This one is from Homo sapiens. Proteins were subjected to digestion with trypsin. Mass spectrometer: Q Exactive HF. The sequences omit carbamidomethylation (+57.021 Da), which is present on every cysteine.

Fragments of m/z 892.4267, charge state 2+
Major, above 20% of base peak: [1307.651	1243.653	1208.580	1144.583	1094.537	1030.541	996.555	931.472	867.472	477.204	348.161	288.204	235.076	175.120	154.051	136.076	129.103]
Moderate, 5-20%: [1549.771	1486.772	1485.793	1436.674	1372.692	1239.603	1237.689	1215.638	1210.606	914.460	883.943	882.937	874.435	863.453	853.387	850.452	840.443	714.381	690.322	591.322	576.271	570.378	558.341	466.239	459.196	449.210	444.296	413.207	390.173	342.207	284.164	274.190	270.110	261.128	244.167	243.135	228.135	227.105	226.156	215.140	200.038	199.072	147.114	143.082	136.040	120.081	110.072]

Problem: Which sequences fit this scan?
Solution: SM(ox)LEVNYPM(ox)ENGIVR - almost certain

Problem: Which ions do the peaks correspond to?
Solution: 175.120 = y1, 274.190 = y2, 444.296 = y4, 558.341 = y5, 931.472 = y8, 466.239 = y8 2+, 1094.537 = y9, 1208.580 = y10, 1307.651 = y11, 1549.771 = y13, 235.076 = b2, 348.161 = b3, 477.204 = b4, 576.271 = b5, 690.322 = b6, 853.387 = b7, 867.472 = y8-CH4SO, 1030.541 = y9-CH4SO, 1144.583 = y10-CH4SO, 1243.653 = y11-CH4SO, 1372.692 = y12-CH4SO, 284.164 = b3-CH4SO, 413.207 = b4-CH4SO, 459.196 = b4-H2O, 449.210 = a4, 215.140 = internal LE-CO, 243.135 = internal LE, 261.128 = internal M(ox)L, 390.173 = internal M(ox)LE, 136.076 = immonium Y

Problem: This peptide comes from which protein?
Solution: Actin-related protein 2 (ACTR2, P61160), residues 66 to 80.

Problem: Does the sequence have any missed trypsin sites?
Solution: Missed cleavages: none.

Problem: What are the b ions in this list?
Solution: b2, b3, b4, b5, b6 and b7.

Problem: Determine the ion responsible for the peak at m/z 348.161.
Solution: Assignment for m/z 348.161: b3, i.e. the first 3 residues (SML), charge 1+.